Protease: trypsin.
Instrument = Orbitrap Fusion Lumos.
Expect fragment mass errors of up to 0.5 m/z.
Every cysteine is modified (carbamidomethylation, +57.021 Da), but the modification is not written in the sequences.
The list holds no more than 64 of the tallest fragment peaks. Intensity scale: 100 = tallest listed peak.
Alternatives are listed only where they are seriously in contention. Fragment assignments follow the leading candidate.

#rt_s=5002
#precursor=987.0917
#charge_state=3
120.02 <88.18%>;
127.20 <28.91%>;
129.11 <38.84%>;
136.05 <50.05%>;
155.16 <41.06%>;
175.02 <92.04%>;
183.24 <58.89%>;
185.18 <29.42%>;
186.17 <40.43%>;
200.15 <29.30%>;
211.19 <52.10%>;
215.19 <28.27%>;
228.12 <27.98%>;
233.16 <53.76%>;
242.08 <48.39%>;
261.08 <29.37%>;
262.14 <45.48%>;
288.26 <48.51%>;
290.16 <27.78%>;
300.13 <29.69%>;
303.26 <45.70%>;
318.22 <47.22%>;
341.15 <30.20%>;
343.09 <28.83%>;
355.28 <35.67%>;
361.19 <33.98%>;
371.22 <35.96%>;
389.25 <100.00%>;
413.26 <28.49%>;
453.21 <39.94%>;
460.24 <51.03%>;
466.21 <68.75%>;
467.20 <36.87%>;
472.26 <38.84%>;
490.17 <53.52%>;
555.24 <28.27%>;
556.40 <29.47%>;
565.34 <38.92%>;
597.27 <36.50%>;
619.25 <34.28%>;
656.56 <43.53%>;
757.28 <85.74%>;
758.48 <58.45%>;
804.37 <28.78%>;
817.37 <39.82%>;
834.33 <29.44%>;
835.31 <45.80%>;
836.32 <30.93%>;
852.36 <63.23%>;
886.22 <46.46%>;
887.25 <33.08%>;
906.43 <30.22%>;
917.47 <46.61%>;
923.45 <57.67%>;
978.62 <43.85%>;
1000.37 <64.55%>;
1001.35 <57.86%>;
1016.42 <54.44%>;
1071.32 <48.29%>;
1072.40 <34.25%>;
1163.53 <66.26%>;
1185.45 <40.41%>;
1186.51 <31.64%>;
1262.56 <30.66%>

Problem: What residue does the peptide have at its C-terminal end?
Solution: Arginine, i.e. R.

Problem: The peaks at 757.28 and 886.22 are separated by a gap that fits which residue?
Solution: A residue mass of 129.04, that of glutamate (E), matches the observed gap of 128.94.

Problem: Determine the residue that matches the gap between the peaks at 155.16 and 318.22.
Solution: Delta = 163.06; match: tyrosine (Y) (residue mass 163.06).

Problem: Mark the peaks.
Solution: 175.02 y1, 303.26 y2, 466.21 y3, 597.27 y4, 757.28 y5, 886.22 y6, 1000.37 y7, 1071.32 y8, 1185.45 y9, 155.16 b2, 318.22 b3, 389.25 b4, 490.17 b5, 656.56 b12²⁺, 300.13 b3-H2O, 834.33 b8-H2O, 127.20 a2, 290.16 a3, 852.36 b8 or b15²⁺, 120.02 F immonium, 136.05 Y immonium, 887.25 y6 isotope, 1072.40 y8 isotope, 1186.51 y9 isotope

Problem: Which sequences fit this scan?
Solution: GPYATFNTPYQAMFNANANECMYQR
Probability: 99%
Runners-up: nothing close

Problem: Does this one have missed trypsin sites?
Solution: Count: 0.

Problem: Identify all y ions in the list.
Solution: y1, y2, y3, y4, y5, y6, y7, y8 and y9.

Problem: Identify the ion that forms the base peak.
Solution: The m/z 389.25 peak is b4, meaning the first 4 residues (GPYA), charge 1+.

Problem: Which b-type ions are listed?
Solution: b2, b3, b4, b5 and b12.